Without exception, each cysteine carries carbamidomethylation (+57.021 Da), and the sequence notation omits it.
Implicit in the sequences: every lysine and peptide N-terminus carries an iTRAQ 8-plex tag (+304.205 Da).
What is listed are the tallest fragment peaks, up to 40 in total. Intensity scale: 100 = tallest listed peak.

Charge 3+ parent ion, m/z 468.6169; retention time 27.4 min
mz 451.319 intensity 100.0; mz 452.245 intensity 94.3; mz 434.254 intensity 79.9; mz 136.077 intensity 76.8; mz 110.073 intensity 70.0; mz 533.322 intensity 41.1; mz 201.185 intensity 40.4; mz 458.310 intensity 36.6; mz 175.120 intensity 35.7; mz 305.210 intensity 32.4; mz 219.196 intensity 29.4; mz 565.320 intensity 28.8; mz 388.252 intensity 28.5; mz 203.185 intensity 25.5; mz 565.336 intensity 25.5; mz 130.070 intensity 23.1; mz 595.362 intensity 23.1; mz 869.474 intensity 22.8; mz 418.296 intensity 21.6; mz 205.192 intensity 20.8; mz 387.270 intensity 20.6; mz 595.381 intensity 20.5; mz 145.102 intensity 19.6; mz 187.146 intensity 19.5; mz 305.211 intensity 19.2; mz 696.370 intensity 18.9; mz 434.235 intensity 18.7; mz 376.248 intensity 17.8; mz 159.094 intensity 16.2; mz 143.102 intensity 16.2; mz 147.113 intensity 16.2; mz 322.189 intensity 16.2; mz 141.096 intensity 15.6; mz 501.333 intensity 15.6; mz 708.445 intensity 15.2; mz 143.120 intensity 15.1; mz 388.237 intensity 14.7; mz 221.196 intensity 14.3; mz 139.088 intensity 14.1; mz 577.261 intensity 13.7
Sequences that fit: {"EVYLHAIVR": 0.90}
Chemical formula: C58[13C]7H106N17[15N]O16
Theoretical neutral mass: 1402.8239 Da
Cleavages seen: 7 of 8
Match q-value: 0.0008
Source protein: Valine--tRNA ligase (VARS1, A0ABI7Y7N7)
Measured neutral mass: 1402.829 Da
Peaks accounted for: {"immonium H": 110.07, "immonium Y": 136.08, "y1": 175.12, "whole tag": 305.21, "int(LHA)": 322.19, "y3": 387.27, "b1": 434.25, "y4": 458.31, "b2": 533.32, "y5": 595.36, "y6": 708.45}

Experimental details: organism=Felis catus. The sample: time: 7 days post-infection. Protease: trypsin. Instrument: TripleTOF 5600.